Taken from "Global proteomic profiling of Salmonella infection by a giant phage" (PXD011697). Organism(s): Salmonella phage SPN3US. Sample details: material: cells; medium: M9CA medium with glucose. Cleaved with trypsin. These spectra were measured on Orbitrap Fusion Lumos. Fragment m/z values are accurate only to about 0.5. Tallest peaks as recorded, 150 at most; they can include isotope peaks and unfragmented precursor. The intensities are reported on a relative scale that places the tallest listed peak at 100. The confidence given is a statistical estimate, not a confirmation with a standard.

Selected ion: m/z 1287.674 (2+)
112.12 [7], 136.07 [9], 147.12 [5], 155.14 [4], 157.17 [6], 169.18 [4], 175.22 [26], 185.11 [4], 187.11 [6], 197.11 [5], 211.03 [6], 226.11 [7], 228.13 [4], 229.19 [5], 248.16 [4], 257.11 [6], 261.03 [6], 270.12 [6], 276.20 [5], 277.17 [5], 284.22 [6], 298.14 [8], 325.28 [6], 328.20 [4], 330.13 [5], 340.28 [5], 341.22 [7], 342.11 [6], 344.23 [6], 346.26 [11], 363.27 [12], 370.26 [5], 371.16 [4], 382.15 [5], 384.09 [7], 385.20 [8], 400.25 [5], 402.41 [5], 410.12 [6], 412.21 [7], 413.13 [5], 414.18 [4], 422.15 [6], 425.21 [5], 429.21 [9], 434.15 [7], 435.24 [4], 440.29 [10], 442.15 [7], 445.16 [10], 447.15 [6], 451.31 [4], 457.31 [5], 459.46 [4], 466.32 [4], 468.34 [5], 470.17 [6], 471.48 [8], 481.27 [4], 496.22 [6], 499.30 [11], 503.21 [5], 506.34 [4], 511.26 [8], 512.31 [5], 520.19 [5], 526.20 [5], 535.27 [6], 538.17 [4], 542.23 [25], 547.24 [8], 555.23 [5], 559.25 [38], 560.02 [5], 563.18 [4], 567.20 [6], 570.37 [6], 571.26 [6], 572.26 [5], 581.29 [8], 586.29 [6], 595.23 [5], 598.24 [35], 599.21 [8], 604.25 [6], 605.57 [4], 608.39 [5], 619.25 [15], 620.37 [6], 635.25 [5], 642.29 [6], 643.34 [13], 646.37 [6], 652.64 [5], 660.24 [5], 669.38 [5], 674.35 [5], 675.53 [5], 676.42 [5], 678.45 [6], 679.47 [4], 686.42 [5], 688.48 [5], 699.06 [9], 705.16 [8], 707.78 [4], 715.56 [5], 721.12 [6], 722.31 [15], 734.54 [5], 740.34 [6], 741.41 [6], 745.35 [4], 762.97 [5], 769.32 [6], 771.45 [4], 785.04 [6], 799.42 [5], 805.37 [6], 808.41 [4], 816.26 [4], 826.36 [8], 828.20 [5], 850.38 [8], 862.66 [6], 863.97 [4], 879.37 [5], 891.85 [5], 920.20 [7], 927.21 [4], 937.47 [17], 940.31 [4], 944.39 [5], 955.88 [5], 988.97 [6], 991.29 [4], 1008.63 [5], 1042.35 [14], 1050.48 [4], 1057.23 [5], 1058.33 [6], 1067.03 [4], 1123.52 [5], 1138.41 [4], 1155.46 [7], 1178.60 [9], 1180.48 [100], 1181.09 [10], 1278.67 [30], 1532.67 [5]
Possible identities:
1) VDLNRPMSEILQQLSQYPVSTR: 0.99
Modifications: none
Molecular formula: C111H184N32O36S
Monoisotopic mass: 2573.3272 Da
Matched intensity: 39%
Backbone bonds with an ion: 16 of 21
Fragment matches: 136.07 imm Y; 175.22 y1; 187.11 a2; 197.11 b2-H2O; 276.20 y2; 328.20 b3; 346.26 y3-NH3; 363.27 y3; 425.21 b4-NH3; 442.15 b4; 445.16 y4-NH3; 542.23 y5-NH3; 559.25 y5; 570.37 a5; 581.29 b5-NH3; 598.24 b5; 599.21 b5 M+1; 699.06 b12²⁺; 722.31 y6; 808.41 b7-H2O; 826.36 b7; 850.38 y7; 937.47 y8; 1042.35 b9; 1050.48 y9; 1155.46 b10; 1178.60 y10; 1180.48 y20²⁺; 1278.67 prec-H2O²⁺